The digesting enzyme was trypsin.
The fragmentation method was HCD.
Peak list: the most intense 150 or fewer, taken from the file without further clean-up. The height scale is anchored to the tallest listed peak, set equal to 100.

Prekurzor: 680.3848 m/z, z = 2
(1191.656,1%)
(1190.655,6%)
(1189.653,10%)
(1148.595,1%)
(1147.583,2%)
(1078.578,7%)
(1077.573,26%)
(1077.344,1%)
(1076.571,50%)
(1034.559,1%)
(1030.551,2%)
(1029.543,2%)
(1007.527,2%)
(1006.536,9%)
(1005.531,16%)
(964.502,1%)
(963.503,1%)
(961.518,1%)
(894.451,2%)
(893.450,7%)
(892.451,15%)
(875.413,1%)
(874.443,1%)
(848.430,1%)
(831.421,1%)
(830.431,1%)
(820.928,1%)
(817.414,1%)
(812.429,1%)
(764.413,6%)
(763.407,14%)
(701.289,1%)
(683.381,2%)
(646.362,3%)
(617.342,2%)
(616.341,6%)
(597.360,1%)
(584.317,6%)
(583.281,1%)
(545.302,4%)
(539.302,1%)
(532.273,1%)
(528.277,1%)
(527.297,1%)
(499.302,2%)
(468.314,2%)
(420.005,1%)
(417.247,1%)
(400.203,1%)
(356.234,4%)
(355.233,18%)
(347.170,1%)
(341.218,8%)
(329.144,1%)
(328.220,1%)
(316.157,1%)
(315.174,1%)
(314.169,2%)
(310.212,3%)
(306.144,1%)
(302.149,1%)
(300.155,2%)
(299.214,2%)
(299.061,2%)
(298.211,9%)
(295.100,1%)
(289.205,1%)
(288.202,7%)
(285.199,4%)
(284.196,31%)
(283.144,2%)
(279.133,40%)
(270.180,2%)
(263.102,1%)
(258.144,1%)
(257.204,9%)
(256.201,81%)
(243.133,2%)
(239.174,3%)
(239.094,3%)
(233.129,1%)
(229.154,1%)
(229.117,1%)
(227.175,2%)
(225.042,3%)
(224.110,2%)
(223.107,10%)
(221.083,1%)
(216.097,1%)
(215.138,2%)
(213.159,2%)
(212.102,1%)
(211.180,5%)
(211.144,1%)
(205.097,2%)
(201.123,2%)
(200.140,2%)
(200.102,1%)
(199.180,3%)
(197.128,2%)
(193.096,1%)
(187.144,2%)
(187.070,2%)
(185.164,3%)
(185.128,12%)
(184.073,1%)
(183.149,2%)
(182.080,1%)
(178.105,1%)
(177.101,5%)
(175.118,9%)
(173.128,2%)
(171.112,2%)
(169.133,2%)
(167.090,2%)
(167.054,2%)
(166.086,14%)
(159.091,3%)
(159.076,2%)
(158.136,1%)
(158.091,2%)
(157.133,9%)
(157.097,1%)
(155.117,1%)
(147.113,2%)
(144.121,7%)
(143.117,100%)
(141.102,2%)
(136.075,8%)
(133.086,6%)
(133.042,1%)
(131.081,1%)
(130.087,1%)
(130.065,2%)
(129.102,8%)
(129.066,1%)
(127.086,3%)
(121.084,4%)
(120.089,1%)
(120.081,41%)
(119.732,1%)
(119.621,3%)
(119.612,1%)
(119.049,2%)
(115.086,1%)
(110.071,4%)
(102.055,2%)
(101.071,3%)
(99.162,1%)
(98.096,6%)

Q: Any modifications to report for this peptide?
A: Yes, the peptide bears carbamidomethylation on the N-terminus.

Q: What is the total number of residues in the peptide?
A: Residue count: 11.

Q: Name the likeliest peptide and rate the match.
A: [+57.0215]-LLALEFAQELR - probable

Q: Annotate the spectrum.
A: {"101.071": "immonium Q", "102.055": "immonium E", "120.081": "immonium F", "121.084": "immonium F isotope", "143.117": "a1", "144.121": "a1 isotope", "157.133": "internal LA-CO", "158.091": "y1-NH3", "158.136": "internal LA-CO isotope", "171.112": "b1", "175.118": "y1", "185.128": "internal LA", "200.102": "internal AQ", "215.138": "internal LE-CO", "243.133": "internal LE", "256.201": "a2", "257.204": "a2 isotope", "284.196": "b2", "285.199": "b2 isotope", "288.202": "y2", "289.205": "y2 isotope", "298.211": "internal LAL", "299.214": "internal LAL isotope", "314.169": "internal ALE", "315.174": "internal ALE isotope", "329.144": "internal AQE", "347.170": "internal FAQ", "355.233": "b3", "356.234": "b3 isotope", "417.247": "y3", "468.314": "b4", "528.277": "y4-NH3", "545.302": "y4", "597.360": "b5", "616.341": "y5", "617.342": "y5 isotope", "763.407": "y6", "764.413": "y6 isotope", "874.443": "y7-H2O", "892.451": "y7", "893.450": "y7 isotope", "894.451": "y7 2nd isotope", "1005.531": "y8", "1006.536": "y8 isotope", "1076.571": "y9", "1077.573": "y9 isotope", "1078.578": "y9 2nd isotope", "1189.653": "y10", "1190.655": "y10 isotope", "1191.656": "y10 2nd isotope"}

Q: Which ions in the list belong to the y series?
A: y1, y2, y3, y4, y5, y6, y7, y8, y9 and y10.

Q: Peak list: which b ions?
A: b1, b2, b3, b4 and b5.

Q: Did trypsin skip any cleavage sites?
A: No, none.

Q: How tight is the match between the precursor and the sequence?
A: Theoretical m/z 680.3852; mass error -0.6 ppm.